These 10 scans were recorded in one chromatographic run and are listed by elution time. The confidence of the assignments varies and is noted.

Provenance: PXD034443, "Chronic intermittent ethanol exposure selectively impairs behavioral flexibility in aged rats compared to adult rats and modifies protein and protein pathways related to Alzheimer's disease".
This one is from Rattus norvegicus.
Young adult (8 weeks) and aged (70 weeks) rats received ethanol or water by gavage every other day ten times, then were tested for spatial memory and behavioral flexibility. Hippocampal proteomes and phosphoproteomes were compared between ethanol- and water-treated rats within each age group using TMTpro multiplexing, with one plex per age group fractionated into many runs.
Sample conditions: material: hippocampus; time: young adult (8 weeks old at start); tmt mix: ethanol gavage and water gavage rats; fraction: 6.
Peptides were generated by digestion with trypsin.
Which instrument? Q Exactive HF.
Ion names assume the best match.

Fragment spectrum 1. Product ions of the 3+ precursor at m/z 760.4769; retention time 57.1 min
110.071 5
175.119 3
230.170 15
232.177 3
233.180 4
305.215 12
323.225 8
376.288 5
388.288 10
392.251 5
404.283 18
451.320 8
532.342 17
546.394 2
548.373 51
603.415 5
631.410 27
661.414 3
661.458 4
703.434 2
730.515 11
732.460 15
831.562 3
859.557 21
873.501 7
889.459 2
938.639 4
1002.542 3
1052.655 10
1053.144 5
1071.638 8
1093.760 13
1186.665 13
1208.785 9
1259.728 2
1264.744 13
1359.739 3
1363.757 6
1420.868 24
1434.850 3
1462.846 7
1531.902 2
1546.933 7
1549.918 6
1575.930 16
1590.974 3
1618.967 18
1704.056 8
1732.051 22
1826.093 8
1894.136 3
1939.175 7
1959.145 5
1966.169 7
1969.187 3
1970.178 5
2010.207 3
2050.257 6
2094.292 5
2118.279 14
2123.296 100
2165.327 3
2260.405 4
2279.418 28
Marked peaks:
451.32	y1 +K[TMTpro]
548.37	y2 +P
661.46	y3 +I
1093.76	y4 +K[TMTpro]
1208.79	y5 +D
1420.87	y7 +PD
1549.92	y8 +E
730.52	b4
859.56	b5 +E
1071.64	b7 +PD
1186.67	b8 +D
1618.97	b9 +K[TMTpro]
1732.05	b10 +I
1531.90	y8-H2O
831.56	a5
1590.97	a9
1704.06	a10
2279.42	prec
873.50	int(PDDK[TMTpro]I)
305.22	intact tag
Candidate sequences:
- LAIK[TMTpro]EPDDK[TMTpro]IPK[TMTpro] (prob. 0.99)
Mods: a TMTpro tag on K4, a TMTpro tag on K9 and a TMTpro tag on K12; Molecular formula: C86[13C]21H182N18[15N]6O28; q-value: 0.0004; Observed mass: 2278.409 Da; Order not shown by the fragments: L1-K4, P6-D7

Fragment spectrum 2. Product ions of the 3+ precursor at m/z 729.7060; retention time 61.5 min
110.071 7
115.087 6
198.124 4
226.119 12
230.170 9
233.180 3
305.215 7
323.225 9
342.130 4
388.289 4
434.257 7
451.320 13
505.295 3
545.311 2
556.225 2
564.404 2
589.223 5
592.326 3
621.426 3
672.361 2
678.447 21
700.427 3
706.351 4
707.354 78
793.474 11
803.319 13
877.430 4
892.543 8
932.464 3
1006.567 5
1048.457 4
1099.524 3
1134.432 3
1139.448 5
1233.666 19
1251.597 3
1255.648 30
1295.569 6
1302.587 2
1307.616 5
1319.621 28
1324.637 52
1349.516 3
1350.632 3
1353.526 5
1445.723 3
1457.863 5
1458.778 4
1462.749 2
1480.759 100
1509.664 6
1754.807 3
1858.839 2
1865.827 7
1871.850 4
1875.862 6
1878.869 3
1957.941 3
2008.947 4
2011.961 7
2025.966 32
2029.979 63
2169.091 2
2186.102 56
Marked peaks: no assignments
Candidate sequences: unassigned
Observed mass: 2186.096 Da

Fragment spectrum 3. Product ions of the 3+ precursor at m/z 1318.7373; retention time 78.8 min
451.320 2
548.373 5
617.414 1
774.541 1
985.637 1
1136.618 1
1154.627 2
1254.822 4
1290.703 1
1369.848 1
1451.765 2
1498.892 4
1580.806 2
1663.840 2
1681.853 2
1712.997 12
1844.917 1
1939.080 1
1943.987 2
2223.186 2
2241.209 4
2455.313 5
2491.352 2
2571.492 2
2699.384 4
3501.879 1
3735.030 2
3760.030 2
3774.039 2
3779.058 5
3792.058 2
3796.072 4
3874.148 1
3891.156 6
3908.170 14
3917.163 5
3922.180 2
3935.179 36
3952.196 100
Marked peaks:
451.32	y1 +K[TMTpro]
774.54	y4 +PLL
985.64	y6 +PN
1254.82	y8 +RI
1369.85	y9 +D
1498.89	y10 +E
1939.08	y14
617.41	b2 +[TMTpro]-RR
1713.00	b13
2241.21	b18
2455.31	b20 +VD
2699.38	b22 +ED
2223.19	b18-H2O
Candidate sequences:
- [TMTpro]-RRPTPATLVLTSDQSSPEVDEDRIPNPLLK[TMTpro] picked at isotope +1 (prob. 0.90)
Mods: a TMTpro tag on the N-terminus and a TMTpro tag on K30; Molecular formula: C160[13C]14H292N44[15N]4O55; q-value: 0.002; Observed mass: 3953.190 Da (M+1 peak); Order not shown by the fragments: R1-R2, P3-D13, Q14-S16, P17-E18, V19-D20, R23-I24, P25-N26, P27-L29

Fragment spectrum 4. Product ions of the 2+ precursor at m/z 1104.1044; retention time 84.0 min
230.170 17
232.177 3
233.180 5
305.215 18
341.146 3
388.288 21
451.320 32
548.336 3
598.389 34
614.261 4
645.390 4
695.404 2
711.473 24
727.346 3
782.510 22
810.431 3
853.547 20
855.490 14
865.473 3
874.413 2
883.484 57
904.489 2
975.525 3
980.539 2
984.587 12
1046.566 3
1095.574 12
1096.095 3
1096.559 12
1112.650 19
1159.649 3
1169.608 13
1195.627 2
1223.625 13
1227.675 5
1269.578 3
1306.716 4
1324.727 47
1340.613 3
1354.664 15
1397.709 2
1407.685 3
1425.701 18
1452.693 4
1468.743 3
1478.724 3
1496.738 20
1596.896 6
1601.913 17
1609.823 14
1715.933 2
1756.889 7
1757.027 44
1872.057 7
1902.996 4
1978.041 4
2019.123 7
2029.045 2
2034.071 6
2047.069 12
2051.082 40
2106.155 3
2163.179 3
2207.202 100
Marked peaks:
451.32	y1 +K[TMTpro]
598.39	y2 +F
711.47	y3 +L
782.51	y4 +A
853.55	y5 +A
984.59	y6 +M
1112.65	y7 +Q
1227.68	y8 +D
1324.73	y9 +P
1757.03	y10 +K[TMTpro]
1872.06	y11 +D
2019.12	y12 +F
2106.16	y13 +S
883.48	b5
980.54	b6 +P
1095.57	b7 +D
1223.63	b8 +Q
1354.66	b9 +M
1425.70	b10 +A
1496.74	b11 +A
1609.82	b12 +L
1756.89	b13 +F
1306.72	y9-H2O
865.47	b5-H2O
1407.69	b10-H2O
1478.72	b11-H2O
855.49	a5
1195.63	a8
1397.71	a10
1468.74	a11
2207.20	prec
341.15	int(PDQ)
548.34	int(DK[TMTpro])
614.26	int(PDQMAA)
645.39	int(DK[TMTpro]P)
695.40	int(FDK[TMTpro])
305.22	intact tag
Candidate sequences:
- TSFDK[TMTpro]PDQMAALFK[TMTpro] (prob. 0.99)
Mods: a TMTpro tag on K5 and a TMTpro tag on K14; Molecular formula: C88[13C]14H161N19[15N]4O28S; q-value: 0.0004; Observed mass: 2206.194 Da; Order not shown by the fragments: none

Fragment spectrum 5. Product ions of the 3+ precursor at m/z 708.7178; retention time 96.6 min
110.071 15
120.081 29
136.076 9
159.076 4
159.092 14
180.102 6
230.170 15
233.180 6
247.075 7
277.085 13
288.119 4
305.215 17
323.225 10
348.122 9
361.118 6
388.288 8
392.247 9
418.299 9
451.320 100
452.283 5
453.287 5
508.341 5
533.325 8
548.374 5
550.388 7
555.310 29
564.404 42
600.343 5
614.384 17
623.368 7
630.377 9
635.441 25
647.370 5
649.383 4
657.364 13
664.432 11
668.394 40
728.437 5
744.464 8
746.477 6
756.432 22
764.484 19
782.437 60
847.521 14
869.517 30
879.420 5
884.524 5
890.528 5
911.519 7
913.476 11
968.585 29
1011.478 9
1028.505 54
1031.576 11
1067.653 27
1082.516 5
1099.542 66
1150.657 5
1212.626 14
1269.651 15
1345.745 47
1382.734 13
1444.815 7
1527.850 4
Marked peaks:
451.32	y1 +K[TMTpro]
564.40	y2 +I
635.44	y3 +A
764.48	y4 +E
911.52	y5 +M[Oxidation]
392.25	b1 +[TMTpro]-S
555.31	b2 +Y
668.39	b3 +L
782.44	b4 +N
913.48	b5 +M
1028.51	b6 +D
1099.54	b7 +A
1212.63	b8 +I
746.48	y4-H2O
847.52	y5-CH4SO
1011.48	b6-NH3
1082.52	b7-NH3
247.08	int(MD)
277.09	int(M[Oxidation]E)
348.12	int(M[Oxidation]EA)
361.12	int(NMD)
136.08	Imm-Y
305.22	intact tag
Candidate sequences:
- [TMTpro]-SYLNMDAIM[Oxidation]EAIK[TMTpro] picked at isotope +1 (prob. 0.99)
Mods: a TMTpro tag on the N-terminus, oxidation on M9 and a TMTpro tag on K13; Molecular formula: C81[13C]14H157N17[15N]4O28S2; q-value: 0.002; Observed mass: 2123.132 Da (M+1 peak); Order not shown by the fragments: none

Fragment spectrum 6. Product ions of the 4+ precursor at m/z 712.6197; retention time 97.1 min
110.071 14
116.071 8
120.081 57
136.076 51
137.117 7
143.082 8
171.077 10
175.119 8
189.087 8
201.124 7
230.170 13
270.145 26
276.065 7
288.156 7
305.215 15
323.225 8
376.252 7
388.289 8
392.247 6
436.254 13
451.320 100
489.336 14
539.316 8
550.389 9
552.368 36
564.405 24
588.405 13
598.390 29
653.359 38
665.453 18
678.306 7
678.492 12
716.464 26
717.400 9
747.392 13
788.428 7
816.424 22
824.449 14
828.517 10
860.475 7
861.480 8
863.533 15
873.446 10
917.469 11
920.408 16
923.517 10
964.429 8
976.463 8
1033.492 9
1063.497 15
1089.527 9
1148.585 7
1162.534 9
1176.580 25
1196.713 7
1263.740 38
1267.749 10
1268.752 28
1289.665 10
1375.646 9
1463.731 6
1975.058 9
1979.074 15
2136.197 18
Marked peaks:
451.32	y1 +K[TMTpro]
552.37	y2 +T
665.45	y3 +L
828.52	y4 +Y
392.25	b1 +[TMTpro]-S
539.32	b2 +F
653.36	b3 +N
816.42	b4 +Y
917.47	b5 +T
1089.53	b7 +GD
1375.65	b10 +SQA
1196.71	y7-H2O
788.43	a4
120.08	Imm-F
136.08	Imm-Y
305.22	intact tag
Candidate sequences:
- [TMTpro]-SFNYTGDSQAQELC[Carbamidomethyl]LYLTK[TMTpro] picked at isotope +1 (prob. 0.99)
Mods: a TMTpro tag on the N-terminus, carbamidomethylation on C14 and a TMTpro tag on K19; Molecular formula: C114[13C]14H198N26[15N]4O40S; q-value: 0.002; Observed mass: 2846.450 Da (M+1 peak); Order not shown by the fragments: G6-D7, S8-A10, Q11-L15

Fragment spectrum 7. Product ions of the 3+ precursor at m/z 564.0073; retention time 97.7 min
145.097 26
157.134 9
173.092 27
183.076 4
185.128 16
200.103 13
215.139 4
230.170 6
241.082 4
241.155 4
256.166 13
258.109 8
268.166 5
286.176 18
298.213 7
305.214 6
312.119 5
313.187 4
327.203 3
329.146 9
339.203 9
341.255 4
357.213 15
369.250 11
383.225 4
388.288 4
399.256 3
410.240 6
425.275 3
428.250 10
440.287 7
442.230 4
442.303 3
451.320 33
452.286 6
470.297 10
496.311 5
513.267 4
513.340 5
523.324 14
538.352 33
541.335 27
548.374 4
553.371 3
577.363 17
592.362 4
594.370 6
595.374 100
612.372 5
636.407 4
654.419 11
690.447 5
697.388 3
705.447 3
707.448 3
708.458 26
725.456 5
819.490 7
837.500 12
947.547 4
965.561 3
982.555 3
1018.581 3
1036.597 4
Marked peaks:
451.32	y1 +K[TMTpro]
538.35	y2 +S
595.37	y3 +G
708.46	y4 +L
837.50	y5 +E
965.56	y6 +Q
1036.60	y7 +A
173.09	b2 +TA
286.18	b3 +L
357.21	b4 +A
470.30	b5 +L
541.34	b6 +A
654.42	b7 +I
725.46	b8 +A
982.56	b10 +QE
577.36	y3-H2O
690.45	y4-H2O
819.49	y5-H2O
947.55	y6-H2O
1018.58	y7-H2O
268.17	b3-H2O
339.20	b4-H2O
452.29	b5-H2O
523.32	b6-H2O
636.41	b7-H2O
707.45	b8-H2O
145.10	a2
442.30	a5
513.34	a6
157.13	int(AL-CO)
185.13	int(AL)
200.10	int(AQ)
256.17	int(ALA)
258.11	int(QE)
298.21	int(LAL)
313.19	int(IAQ)
329.15	int(AQE)
369.25	int(ALAL)
442.23	int(IAQE)
305.21	intact tag
Candidate sequences:
- TALALAIAQELGSK[TMTpro] (prob. 0.99)
Mods: a TMTpro tag on K14; Molecular formula: C69[13C]7H133N17[15N]2O23; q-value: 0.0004; Observed mass: 1689.000 Da; Order not shown by the fragments: T1-A2

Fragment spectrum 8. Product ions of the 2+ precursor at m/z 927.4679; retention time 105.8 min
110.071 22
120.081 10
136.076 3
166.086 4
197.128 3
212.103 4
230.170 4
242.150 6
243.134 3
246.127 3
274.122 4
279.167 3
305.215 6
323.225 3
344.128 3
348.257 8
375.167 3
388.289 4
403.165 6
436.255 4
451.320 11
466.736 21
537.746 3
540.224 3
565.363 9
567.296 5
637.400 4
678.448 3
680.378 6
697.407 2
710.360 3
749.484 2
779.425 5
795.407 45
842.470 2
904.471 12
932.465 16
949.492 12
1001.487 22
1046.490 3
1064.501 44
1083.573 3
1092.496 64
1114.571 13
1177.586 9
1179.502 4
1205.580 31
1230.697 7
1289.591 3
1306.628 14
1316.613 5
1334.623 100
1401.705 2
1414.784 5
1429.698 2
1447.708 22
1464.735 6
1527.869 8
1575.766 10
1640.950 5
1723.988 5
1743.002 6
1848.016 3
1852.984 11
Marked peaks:
166.09	y1 +F
279.17	y2 +L
436.26	b1 +[TMTpro]-M
567.30	b2 +M
680.38	b3 +L
795.41	b4 +D
932.47	b5 +H
1092.50	b6 +C[Carbamidomethyl]
1205.58	b7 +L
1334.62	b8 +E
1447.71	b9 +L
1575.77	b10 +Q
537.75	b6-H2O++
1316.61	b8-H2O
1429.70	b9-H2O
904.47	a5
1064.50	a6
1177.59	a7
1306.63	a8
242.15	int(LQ)
243.13	int(LE)
246.13	int(C[Carbamidomethyl]L-CO)
274.12	int(C[Carbamidomethyl]L)
403.17	int(C[Carbamidomethyl]LE)
540.22	int(HC[Carbamidomethyl]LE)
110.07	Imm-H
120.08	Imm-F
305.22	intact tag
Candidate sequences:
- [TMTpro]-MMLDHC[Carbamidomethyl]LELQLF (prob. 0.99)
Mods: a TMTpro tag on the N-terminus and carbamidomethylation on C6; Molecular formula: C76[13C]7H133N17[15N]2O22S3; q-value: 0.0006; Observed mass: 1852.921 Da; Order not shown by the fragments: none

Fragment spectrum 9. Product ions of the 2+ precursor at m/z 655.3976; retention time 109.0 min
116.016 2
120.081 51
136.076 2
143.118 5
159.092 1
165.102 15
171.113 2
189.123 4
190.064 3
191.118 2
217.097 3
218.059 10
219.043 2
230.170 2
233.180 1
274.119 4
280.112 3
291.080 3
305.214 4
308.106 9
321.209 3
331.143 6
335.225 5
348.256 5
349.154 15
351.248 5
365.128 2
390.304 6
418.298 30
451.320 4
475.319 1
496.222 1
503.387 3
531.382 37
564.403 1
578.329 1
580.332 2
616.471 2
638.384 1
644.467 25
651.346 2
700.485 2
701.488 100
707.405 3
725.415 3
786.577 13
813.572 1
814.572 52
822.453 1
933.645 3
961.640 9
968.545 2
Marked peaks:
189.12	y2 +GL
349.15	y3 +C[Carbamidomethyl]
496.22	y4 +F
418.30	b1 +[TMTpro]-L
531.38	b2 +I
644.47	b3 +I
701.49	b4 +G
814.57	b5 +I
961.64	b6 +F
171.11	y2-H2O
331.14	y3-H2O
390.30	a1
503.39	a2
616.47	a3
786.58	a5
933.65	a6
190.06	int(C[Carbamidomethyl]G-CO)
218.06	int(C[Carbamidomethyl]G)
280.11	int(FC[Carbamidomethyl]-CO)
308.11	int(FC[Carbamidomethyl])
365.13	int(FC[Carbamidomethyl]G)
120.08	Imm-F
305.21	intact tag
Candidate sequences:
- [TMTpro]-LIIGIFC[Carbamidomethyl]GL (prob. 0.99)
Mods: a TMTpro tag on the N-terminus and carbamidomethylation on C7; Molecular formula: C56[13C]7H105N11[15N]2O14S; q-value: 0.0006; Observed mass: 1308.781 Da; Order not shown by the fragments: G8-L9

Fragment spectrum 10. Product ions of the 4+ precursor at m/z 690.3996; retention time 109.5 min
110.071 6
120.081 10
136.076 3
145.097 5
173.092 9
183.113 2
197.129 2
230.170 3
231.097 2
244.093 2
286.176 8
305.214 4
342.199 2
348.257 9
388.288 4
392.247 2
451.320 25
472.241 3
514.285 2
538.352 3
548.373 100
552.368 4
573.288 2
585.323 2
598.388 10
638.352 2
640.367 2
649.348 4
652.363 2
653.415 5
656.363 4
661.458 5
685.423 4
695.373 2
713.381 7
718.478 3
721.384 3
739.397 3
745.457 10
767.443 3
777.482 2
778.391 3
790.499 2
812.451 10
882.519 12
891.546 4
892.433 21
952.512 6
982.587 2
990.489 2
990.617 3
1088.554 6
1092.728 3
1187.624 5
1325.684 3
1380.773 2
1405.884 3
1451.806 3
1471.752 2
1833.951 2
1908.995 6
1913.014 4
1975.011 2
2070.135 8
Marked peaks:
451.32	y1 +K[TMTpro]
548.37	y2 +P
661.46	y3 +I
790.50	y4 +E
891.55	y5 +T
990.62	y6 +V
173.09	b2 +TA
286.18	b3 +L
514.29	b5 +LD
585.32	b6 +A
656.36	b7 +A
713.38	b8 +G
812.45	b9 +V
638.35	b7-H2O
695.37	b8-H2O
952.51	b11-H2O
1380.77	b15-H2O
1451.81	b16-H2O
145.10	a2
231.10	int(TE)
342.20	int(LLD)
305.21	intact tag
Candidate sequences:
- TALLDAAGVASLLTTAEAVVTEIPK[TMTpro] (prob. 0.99)
Mods: a TMTpro tag on K25; Molecular formula: C117[13C]7H213N27[15N]2O40; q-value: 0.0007; Observed mass: 2757.569 Da; Order not shown by the fragments: T1-A2, L4-D5, A10-V19